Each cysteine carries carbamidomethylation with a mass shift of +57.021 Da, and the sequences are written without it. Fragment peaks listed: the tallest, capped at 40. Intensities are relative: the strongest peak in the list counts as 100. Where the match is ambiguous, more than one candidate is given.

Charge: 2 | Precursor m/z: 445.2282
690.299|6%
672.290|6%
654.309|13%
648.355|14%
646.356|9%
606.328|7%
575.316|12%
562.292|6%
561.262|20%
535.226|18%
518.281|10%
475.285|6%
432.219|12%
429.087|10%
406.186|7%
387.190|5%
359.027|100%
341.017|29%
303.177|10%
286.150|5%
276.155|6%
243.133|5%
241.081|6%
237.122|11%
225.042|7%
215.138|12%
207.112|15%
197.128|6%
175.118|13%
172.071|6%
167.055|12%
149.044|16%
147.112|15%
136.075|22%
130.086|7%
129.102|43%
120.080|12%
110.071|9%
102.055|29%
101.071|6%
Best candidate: EEILEEK (fairly confident, 85%)
PTMs: none; Chemical formula: C38H64N8O16; Calculated mass: 888.4440 Da; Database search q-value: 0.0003; Species: Cricetulus griseus; Precursor neutral mass: 888.442 Da; Order not shown by the fragments: E1-I3, L4-E5
Annotation: {"y1-H2O": 129.102, "a1": 102.055, "y1": 147.112, "y4": 518.281, "y1-NH3": 130.086, "y2": 276.155, "b2-H2O": 241.081, "y3-H2O": 387.190}
Further peaks fit a co-eluting peptide: KLFADAEEEQR/3 at m/z 445.89, with y1 175.118, y2 303.177, y3 432.219, y4 561.262, b5 575.316, b6 646.356

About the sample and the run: Source organism: Cricetulus griseus. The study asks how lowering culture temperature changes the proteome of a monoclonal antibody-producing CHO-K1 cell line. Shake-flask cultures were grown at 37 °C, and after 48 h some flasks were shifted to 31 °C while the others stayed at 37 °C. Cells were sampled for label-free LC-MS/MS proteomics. Experimental condition: strain: CHO-K1 (monoclonal antibody producing); material: cells; medium: SFM-II; treatment: temperature shift to 31 °C. The proteins were cleaved with trypsin. Run on Orbitrap Eclipse, fragmented with HCD.